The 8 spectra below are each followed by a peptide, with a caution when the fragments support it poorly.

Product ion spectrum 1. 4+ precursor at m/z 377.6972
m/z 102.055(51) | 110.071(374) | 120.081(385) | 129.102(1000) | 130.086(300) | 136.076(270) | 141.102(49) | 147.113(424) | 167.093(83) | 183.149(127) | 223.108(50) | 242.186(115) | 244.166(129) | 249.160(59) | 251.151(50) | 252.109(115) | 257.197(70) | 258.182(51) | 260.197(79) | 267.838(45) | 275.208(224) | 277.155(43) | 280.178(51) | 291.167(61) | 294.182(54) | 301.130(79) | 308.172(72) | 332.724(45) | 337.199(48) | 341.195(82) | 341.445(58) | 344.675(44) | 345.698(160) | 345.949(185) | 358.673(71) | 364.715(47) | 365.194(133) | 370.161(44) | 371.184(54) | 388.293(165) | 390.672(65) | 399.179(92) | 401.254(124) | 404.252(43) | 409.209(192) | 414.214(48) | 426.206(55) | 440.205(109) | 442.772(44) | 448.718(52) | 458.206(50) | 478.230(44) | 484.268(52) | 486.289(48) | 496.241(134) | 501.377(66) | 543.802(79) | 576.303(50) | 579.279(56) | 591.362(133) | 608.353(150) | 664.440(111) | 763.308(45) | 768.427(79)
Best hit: M(ox)PIDSM(ox)HYILKK
Match confidence: very high, 99%
Precursor mass error: +1.5 ppm | Matched intensity: 49%
Fragment ions:
* 110.071 = Imm-H
* 129.102 = y1-18
* 130.086 = y1-17
* 136.076 = Imm-Y
* 147.113 = y1
* 257.197 = y2-18
* 258.182 = y2-17
* 267.838 = y6^3+
* 275.208 = y2
* 294.182 = b3-64
* 332.724 = y5^2+
* 388.293 = y3
* 401.254 = y6^2+
* 409.209 = b4-64
* 414.214 = HYI internal
* 496.241 = b5-64
* 501.377 = y4
* 664.440 = y5

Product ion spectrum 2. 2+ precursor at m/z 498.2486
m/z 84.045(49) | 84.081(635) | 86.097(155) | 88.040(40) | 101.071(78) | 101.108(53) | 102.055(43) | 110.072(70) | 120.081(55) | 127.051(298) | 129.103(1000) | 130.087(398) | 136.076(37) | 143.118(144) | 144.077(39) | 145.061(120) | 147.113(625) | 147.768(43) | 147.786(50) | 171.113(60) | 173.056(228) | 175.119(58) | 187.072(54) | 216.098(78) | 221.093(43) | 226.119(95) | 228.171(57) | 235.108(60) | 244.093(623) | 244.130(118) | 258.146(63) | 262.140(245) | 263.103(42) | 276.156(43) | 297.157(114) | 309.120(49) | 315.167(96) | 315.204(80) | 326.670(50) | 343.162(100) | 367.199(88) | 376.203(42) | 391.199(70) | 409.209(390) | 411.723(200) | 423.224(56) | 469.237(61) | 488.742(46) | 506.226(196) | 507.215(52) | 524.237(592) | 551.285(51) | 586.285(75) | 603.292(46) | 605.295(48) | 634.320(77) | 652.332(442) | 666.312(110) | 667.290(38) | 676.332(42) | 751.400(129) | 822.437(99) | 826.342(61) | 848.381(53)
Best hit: GDAVKN(deam)FDK as its M+1 isotope
Match confidence: very high, 99%
Matched intensity: 80%
Fragment ions:
* 84.081 = Imm-K-17
* 88.040 = Imm-D
* 101.108 = Imm-K
* 120.081 = Imm-F
* 129.103 = y1-18
* 130.087 = y1-17
* 143.118 = AV-28 internal
* 145.061 = a2
* 147.113 = y1
* 171.113 = AV internal
* 173.056 = b2
* 187.072 = DA internal
* 216.098 = a3
* 228.171 = VK internal
* 235.108 = N(deam)F-28 internal
* 244.093 = b3
* 244.130 = y2-18
* 262.140 = y2
* 263.103 = N(deam)F internal
* 315.167 = a4
* 326.670 = y5^2+
* 343.162 = b4
* 367.199 = y6-18^2+
* 376.203 = y6^2+
* 391.199 = y3-18
* 409.209 = y3
* 411.723 = y7^2+
* 469.237 = y8^2+
* 488.742 = precursor-18^2+
* 506.226 = y4-18
* 507.215 = y4-17
* 524.237 = y4
* 586.285 = b6
* 634.320 = y5-18
* 652.332 = y5
* 751.400 = y6
* 822.437 = y7
* 848.381 = b8

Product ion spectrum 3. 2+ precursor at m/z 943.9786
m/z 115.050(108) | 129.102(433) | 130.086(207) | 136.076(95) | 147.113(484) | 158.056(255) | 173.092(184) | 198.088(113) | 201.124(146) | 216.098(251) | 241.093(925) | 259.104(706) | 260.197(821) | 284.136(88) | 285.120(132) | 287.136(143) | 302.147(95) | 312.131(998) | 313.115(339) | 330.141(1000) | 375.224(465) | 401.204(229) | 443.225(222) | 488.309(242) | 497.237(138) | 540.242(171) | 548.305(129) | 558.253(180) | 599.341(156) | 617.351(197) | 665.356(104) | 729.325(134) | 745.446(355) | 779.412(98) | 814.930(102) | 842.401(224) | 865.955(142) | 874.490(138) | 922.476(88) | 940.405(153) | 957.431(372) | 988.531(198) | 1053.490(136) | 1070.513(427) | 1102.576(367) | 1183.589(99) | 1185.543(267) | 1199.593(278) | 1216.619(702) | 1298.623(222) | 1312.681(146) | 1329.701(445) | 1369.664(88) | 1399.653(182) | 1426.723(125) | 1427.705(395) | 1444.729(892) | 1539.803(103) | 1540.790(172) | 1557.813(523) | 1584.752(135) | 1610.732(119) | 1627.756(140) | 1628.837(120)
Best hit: (ac)-N(deam)TALDLNNNEKEIDLK
Match confidence: high, 90%
Precursor mass error: +8.3 ppm | Matched intensity: 50%
Fragment ions:
* 129.102 = y1-18
* 130.086 = y1-17
* 147.113 = y1
* 173.092 = TA internal
* 260.197 = y2
* 375.224 = y3
* 401.204 = TALD internal
* 488.309 = y4
* 599.341 = y5-18
* 617.351 = y5
* 665.356 = y11^2+
* 745.446 = y6
* 779.412 = y13^2+
* 814.930 = y14^2+
* 874.490 = y7
* 988.531 = y8
* 1102.576 = y9
* 1199.593 = y10-17
* 1216.619 = y10
* 1312.681 = y11-17
* 1329.701 = y11
* 1426.723 = y12-18
* 1427.705 = y12-17
* 1444.729 = y12
* 1539.803 = y13-18
* 1540.790 = y13-17
* 1557.813 = y13
* 1610.732 = b14-17
* 1627.756 = b14
* 1628.837 = y14

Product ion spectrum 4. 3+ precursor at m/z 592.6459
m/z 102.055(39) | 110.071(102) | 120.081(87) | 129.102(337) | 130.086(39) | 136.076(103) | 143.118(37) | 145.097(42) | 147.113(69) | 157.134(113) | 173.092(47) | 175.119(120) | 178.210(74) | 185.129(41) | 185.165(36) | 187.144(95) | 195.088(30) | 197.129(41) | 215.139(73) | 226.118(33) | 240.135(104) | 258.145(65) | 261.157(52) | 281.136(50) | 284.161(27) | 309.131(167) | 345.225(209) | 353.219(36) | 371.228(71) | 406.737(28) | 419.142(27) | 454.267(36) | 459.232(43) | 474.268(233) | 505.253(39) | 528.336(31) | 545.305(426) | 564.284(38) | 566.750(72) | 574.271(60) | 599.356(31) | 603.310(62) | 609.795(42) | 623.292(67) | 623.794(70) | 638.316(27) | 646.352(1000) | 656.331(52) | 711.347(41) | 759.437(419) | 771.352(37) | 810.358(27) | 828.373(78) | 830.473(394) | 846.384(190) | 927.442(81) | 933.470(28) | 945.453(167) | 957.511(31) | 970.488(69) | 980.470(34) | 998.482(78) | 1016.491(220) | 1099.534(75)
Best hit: no confident match

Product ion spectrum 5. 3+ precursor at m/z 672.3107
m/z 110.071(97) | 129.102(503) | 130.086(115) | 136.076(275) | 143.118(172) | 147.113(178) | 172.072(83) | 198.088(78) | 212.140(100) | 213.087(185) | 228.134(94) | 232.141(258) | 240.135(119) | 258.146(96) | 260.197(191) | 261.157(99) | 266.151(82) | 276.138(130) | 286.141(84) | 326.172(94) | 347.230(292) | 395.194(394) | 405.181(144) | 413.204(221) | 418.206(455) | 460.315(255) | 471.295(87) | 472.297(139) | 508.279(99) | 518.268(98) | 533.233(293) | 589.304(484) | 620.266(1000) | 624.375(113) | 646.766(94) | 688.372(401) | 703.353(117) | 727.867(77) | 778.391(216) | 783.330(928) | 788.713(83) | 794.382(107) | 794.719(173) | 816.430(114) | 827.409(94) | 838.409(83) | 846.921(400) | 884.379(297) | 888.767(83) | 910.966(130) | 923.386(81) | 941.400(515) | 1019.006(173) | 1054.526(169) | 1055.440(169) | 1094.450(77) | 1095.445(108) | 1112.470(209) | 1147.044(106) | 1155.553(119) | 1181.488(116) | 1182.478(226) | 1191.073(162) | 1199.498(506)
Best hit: M(ox)KELAVQSGNGTYSDADRG
Match confidence: very high, 99%
Precursor mass error: +2.0 ppm | Matched intensity: 57%
Fragment ions:
* 136.076 = Imm-Y
* 172.072 = GN internal
* 212.140 = b2-64
* 228.134 = VQ internal
* 232.141 = y2
* 240.135 = KE-18 internal
* 258.146 = KE internal
* 276.138 = b2
* 405.181 = b3
* 418.206 = y4
* 518.268 = b4
* 533.233 = y5
* 589.304 = b5
* 620.266 = y6
* 624.375 = b6-64
* 688.372 = b6
* 783.330 = y7
* 816.430 = b7
* 884.379 = y8
* 923.386 = y9-18
* 941.400 = y9
* 1055.440 = y10
* 1094.450 = y11-18
* 1095.445 = y11-17
* 1112.470 = y11
* 1181.488 = y12-18
* 1182.478 = y12-17
* 1199.498 = y12

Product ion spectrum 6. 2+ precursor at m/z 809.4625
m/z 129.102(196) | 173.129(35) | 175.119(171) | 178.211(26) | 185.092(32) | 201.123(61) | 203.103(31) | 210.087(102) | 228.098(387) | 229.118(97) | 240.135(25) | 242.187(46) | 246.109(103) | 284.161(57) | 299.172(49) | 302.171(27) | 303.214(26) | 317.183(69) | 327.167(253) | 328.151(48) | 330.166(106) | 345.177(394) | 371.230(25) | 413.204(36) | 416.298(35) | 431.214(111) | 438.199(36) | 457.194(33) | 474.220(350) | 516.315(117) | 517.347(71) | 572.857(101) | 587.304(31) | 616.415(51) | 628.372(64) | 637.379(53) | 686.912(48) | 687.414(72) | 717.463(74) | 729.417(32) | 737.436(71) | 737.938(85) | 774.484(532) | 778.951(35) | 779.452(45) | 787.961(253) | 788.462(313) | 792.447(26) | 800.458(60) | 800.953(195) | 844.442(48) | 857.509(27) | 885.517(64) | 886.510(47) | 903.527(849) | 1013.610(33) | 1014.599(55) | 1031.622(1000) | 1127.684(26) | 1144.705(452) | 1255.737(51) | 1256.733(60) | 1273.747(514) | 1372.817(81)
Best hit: (ac)-TTVEIKEGTVTLKR as its M+1 isotope
Match confidence: very high, 99%
Matched intensity: 64%
Fragment ions:
* 173.129 = TV-28 internal
* 175.119 = y1
* 201.123 = TV internal
* 229.118 = VE internal
* 242.187 = IK internal
* 284.161 = TVT-18 internal
* 302.171 = TVT internal
* 303.214 = y2
* 330.166 = TVE internal
* 371.230 = EIK internal
* 416.298 = y3
* 516.315 = y9^2+
* 517.347 = y4
* 572.857 = y10^2+
* 616.415 = y5
* 628.372 = y11-18^2+
* 637.379 = y11^2+
* 686.912 = y12^2+
* 687.414 = y12^2+ iso1
* 717.463 = y6
* 737.436 = y13^2+
* 737.938 = y13^2+ iso1
* 774.484 = y7
* 800.458 = precursor-17^2+
* 800.953 = precursor-17^2+ iso1
* 885.517 = y8-18
* 886.510 = y8-18 iso1
* 903.527 = y8
* 1013.610 = y9-18
* 1014.599 = y9-17
* 1031.622 = y9
* 1127.684 = y10-17
* 1144.705 = y10
* 1255.737 = y11-18
* 1256.733 = y11-17
* 1273.747 = y11
* 1372.817 = y12

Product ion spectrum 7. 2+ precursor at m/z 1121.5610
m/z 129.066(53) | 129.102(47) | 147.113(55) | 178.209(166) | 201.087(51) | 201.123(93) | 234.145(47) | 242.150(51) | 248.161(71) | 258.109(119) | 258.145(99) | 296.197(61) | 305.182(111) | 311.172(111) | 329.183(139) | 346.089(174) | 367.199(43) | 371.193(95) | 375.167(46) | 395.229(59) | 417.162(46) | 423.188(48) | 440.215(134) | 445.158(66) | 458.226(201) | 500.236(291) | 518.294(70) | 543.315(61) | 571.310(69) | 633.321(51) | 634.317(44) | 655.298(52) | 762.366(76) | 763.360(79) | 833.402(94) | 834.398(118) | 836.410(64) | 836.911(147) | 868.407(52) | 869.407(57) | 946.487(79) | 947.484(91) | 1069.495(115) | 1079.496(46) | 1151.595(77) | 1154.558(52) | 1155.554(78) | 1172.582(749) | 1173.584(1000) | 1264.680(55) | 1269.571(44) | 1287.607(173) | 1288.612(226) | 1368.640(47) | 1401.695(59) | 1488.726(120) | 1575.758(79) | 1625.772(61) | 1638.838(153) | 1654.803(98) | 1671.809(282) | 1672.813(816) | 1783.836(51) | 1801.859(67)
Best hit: ISLGAEPSSLDPQ(deam)LAEDNVASK
Match confidence: high, 95%
Precursor mass error: +2.8 ppm | Matched intensity: 55%
Fragment ions:
* 129.102 = y1-18
* 147.113 = y1
* 201.123 = b2
* 234.145 = y2
* 242.150 = LGA internal
* 258.109 = GAE internal
* 258.145 = SLG internal
* 296.197 = b3-18
* 305.182 = y3
* 329.183 = SLGA internal
* 371.193 = LGAE internal
* 500.236 = PSSLD internal
* 518.294 = y5
* 543.315 = a6
* 571.310 = b6
* 633.321 = y6
* 655.298 = PQ(deam)LAED internal
* 762.366 = y7
* 833.402 = y8
* 836.410 = y16^2+
* 946.487 = y9
* 947.484 = y9 iso1
* 1155.554 = y11-17
* 1172.582 = y11
* 1173.584 = y11 iso1
* 1287.607 = y12
* 1288.612 = y12 iso1
* 1671.809 = y16
* 1783.836 = y17-17

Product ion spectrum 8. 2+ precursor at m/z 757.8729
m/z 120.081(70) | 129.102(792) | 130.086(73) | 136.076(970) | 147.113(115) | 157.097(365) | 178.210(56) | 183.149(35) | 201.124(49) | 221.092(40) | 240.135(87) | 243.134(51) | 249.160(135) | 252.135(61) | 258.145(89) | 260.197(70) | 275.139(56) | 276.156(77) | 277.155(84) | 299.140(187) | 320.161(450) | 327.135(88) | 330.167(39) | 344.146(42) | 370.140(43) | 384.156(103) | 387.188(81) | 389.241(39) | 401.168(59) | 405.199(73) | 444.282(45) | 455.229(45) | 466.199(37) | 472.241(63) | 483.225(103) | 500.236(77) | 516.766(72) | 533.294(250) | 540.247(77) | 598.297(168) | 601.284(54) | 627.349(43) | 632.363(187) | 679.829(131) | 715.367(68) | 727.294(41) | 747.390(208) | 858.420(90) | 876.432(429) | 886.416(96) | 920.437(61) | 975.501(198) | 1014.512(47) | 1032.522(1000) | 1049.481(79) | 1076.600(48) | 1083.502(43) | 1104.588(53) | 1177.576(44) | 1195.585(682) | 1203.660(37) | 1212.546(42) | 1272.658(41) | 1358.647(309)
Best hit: (ac)-IYYGVEDVKEEK as its M+1 isotope
Match confidence: high, 90%
Matched intensity: 80%
Fragment ions:
* 129.102 = y1-18
* 130.086 = y1-17
* 136.076 = Imm-Y
* 147.113 = y1
* 157.097 = GV internal
* 221.092 = YG internal
* 258.145 = y2-18
* 276.156 = y2
* 299.140 = YY-28 internal
* 320.161 = YGV internal
* 327.135 = YY internal
* 344.146 = VED internal
* 384.156 = YYG internal
* 387.188 = y3-18
* 401.168 = GVED internal
* 405.199 = y3
* 472.241 = EDVK internal
* 483.225 = YYGV internal
* 516.766 = y9^2+
* 533.294 = y4
* 598.297 = y10^2+
* 632.363 = y5
* 679.829 = y11^2+
* 747.390 = y6
* 858.420 = y7-18
* 876.432 = y7
* 975.501 = y8
* 1014.512 = y9-18
* 1032.522 = y9
* 1177.576 = y10-18
* 1195.585 = y10
* 1358.647 = y11

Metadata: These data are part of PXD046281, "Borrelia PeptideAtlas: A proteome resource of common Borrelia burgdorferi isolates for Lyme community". Origin (species): Borreliella burgdorferi. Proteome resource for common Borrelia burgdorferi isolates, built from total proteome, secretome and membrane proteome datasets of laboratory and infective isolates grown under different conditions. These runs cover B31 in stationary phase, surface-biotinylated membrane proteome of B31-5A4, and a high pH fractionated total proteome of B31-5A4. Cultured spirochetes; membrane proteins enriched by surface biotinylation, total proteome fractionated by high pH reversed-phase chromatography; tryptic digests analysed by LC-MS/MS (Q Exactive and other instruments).